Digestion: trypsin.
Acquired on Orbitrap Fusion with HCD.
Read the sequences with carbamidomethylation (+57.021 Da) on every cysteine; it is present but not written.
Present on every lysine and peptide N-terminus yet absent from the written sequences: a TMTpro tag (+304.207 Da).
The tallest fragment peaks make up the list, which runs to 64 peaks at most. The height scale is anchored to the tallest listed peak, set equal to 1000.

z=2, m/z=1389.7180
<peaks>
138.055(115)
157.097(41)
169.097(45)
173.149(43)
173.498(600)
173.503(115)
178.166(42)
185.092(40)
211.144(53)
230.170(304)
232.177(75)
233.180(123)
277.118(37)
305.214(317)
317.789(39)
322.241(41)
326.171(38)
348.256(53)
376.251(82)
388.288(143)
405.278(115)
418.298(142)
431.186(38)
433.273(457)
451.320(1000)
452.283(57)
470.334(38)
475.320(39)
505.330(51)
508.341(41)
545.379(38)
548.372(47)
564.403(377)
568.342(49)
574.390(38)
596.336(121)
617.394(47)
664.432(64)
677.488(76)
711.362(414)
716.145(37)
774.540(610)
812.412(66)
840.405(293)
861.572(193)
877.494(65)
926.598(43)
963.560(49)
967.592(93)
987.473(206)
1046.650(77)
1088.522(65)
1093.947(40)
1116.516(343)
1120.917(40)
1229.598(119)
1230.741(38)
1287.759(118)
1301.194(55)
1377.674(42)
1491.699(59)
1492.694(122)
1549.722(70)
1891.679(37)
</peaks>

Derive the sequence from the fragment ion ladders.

The neutral mass is 2777.421 Da for the 2+ precursor at m/z 1389.7180.

y ladder, starting at 19.018 for water plus a proton, read from the C-terminus:
y1 451.320: +432.302 = K(+304.21)
y2 564.403: +113.083 = L/I
y3 677.488: +113.085 = L/I
y4 774.540: +97.052 = P
y5 861.572: +87.032 = S
y7 1046.650: +185.078 = a gap, perhaps A + N, or G + Q
y9 1230.741: +184.091 = a gap, perhaps P + S
y10 1287.759: +57.018 = G
Last y ion to whole peptide (MH+): 1490.67 = an unread stretch

b series read N-terminus first; origin at a proton (1.007):
b1 433.273: +432.266 = Q with the terminal +304.21
b2 596.336: +163.063 = Y
b3 711.362: +115.026 = D
b4 840.405: +129.043 = E
b5 987.473: +147.068 = F
b6 1116.516: +129.043 = E
b7 1229.598: +113.082 = L/I
b9 1491.699: +262.101 = a gap, perhaps D + F

Combined: QYDEFEL<262.101>G<184.091><185.078>SPLLK. These steps give only the mass of each gap. Leu and Ile weigh the same, so both are written L.

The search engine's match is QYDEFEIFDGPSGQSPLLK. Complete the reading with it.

262.101 = FD (calculated 262.095)
184.091 = PS (calculated 184.085)
185.078 = GQ (calculated 185.080)
The whole peptide comes to 2777.441 Da, against 2777.421 measured.

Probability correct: 0.90
Ions assigned: 451.320 (y1+), 774.540 (y4+), 433.273 (b1+), 711.362 (b3+), 564.403 (y2+), 1116.516 (b6+), 305.214 (whole tag), 840.405 (b4+), 987.473 (b5+), 861.572 (y5+), 596.336 (b2+), 1229.598 (b7+), 1287.759 (y10+), 405.278 (a1+), 1046.650 (y7+), 677.488 (y3+), 812.412 (a4+), 1088.522 (a6+), 1491.699 (b9+), 211.144 (internal PL), 568.342 (a2+), 157.097 (internal PS-CO), 185.092 (internal PS), 1230.741 (y9+), 277.118 (internal EF)